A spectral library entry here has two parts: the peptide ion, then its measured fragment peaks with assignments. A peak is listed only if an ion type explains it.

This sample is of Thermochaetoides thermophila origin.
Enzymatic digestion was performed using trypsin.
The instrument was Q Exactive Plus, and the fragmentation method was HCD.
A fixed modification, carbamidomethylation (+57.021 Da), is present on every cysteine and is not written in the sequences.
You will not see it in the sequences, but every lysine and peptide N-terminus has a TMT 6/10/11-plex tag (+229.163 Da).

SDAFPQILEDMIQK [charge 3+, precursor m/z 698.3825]
ion 120.081: 2 <imm. F> / ion 198.123: 2 <PQ-CO internal>
ion 199.180: 2 <IL-CO internal> / ion 215.138: 2 <LE-CO internal>
ion 226.118: 25 <PQ internal> / ion 227.175: 3 <IL internal>
ion 230.170: 9 <cleaved tag> / ion 243.133: 4 <LE internal>
ion 245.076: 3 <ED internal> / ion 339.202: 5 <PQI internal>
ion 358.160: 10 <LED internal> / ion 376.275: 33 <y(1)>
ion 432.228: 5 <b(2)> / ion 471.243: 3 <ILED internal>
ion 486.324: 4 <y(2)-H2O> / ion 487.306: 11 <y(2)-NH3>
ion 503.265: 15 <b(3)> / ion 504.333: 72 <y(2)>
ion 617.417: 33 <y(3)> / ion 622.339: 8 <a(4)>
ion 650.334: 100 <b(4)> / ion 696.355: 9 <PQILED internal>
ion 747.387: 3 <b(5)> / ion 748.458: 12 <y(4)>
ion 847.451: 6 <a(6)> / ion 863.485: 20 <y(5)>
ion 875.445: 68 <b(6)> / ion 960.534: 3 <a(7)>
ion 974.517: 3 <y(6)-H2O> / ion 988.529: 22 <b(7)>
ion 992.527: 17 <y(6)> / ion 1101.612: 3 <b(8)>
ion 1105.611: 9 <y(7)> / ion 1345.683: 4 <b(10)>
Posterior probability: 0.99

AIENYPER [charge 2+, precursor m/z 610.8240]
ion 112.086: 9 <imm. R-NH3> / ion 136.075: 23 <imm. Y>
ion 158.092: 9 <y(1)-NH3> / ion 175.118: 95 <y(1)>
ion 230.169: 72 <cleaved tag> / ion 273.212: 16 <a(1)>
ion 301.206: 34 <b(1)> / ion 384.187: 58 <y(3)-NH3>
ion 401.212: 16 <y(3)> / ion 414.291: 23 <b(2)>
ion 543.332: 43 <b(3)> / ion 564.278: 9 <y(4)>
ion 601.816: 10 <precursor-H2O 2+> / ion 602.316: 13 <precursor-NH3 2+>
ion 629.381: 8 <a(4)> / ion 657.376: 100 <b(4)>
ion 678.319: 39 <y(5)> / ion 807.363: 25 <y(6)>
ion 820.439: 86 <b(5)> / ion 920.445: 35 <y(7)>
ion 1018.537: 11 <a(7)> / ion 1046.535: 36 <b(7)>
Posterior probability: 0.99

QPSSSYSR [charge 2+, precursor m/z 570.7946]
ion 112.086: 3 <imm. R-NH3> / ion 136.075: 12 <imm. Y>
ion 158.092: 6 <y(1)-NH3> / ion 175.118: 21 <y(1)>
ion 230.169: 34 <cleaved tag> / ion 245.124: 10 <y(2)-NH3>
ion 330.233: 27 <a(1)> / ion 358.227: 56 <b(1)>
ion 408.186: 4 <y(3)-NH3> / ion 512.245: 3 <y(4)>
ion 542.311: 4 <b(3)> / ion 561.789: 20 <precursor-H2O 2+>
ion 629.343: 5 <b(4)> / ion 686.311: 3 <y(6)>
ion 698.364: 4 <b(5)-H2O> / ion 716.375: 20 <b(5)>
ion 765.351: 9 <y(7)-H2O> / ion 766.341: 7 <y(7)-NH3>
ion 783.361: 100 <y(7)> / ion 851.448: 5 <a(6)>
ion 861.424: 4 <b(6)-H2O> / ion 879.441: 15 <b(6)>
ion 966.466: 13 <b(7)>
Posterior probability: 0.99

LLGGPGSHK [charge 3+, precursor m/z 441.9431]
ion 110.071: 46 <imm. H> / ion 230.170: 43 <cleaved tag>
ion 257.170: 24 <y(2) 2+> / ion 291.681: 3 <y(3)-H2O 2+>
ion 300.686: 7 <y(3) 2+> / ion 315.258: 5 <a(1)>
ion 343.253: 12 <b(1)> / ion 376.275: 100 <y(1)>
ion 377.723: 8 <y(5) 2+> / ion 406.233: 4 <y(6) 2+>
ion 435.938: 7 <precursor-H2O 3+> / ion 456.337: 7 <b(2)>
ion 491.284: 6 <y(8) 2+> / ion 513.332: 13 <y(2)>
ion 513.362: 9 <b(3)> / ion 542.386: 4 <a(4)>
ion 570.380: 57 <b(4)> / ion 600.366: 9 <y(3)>
ion 657.387: 15 <y(4)> / ion 696.459: 3 <a(6)>
ion 724.458: 15 <b(6)> / ion 783.491: 11 <a(7)>
ion 793.478: 4 <b(7)-H2O> / ion 811.486: 12 <b(7)>
ion 868.483: 3 <y(7)>
Posterior probability: 0.99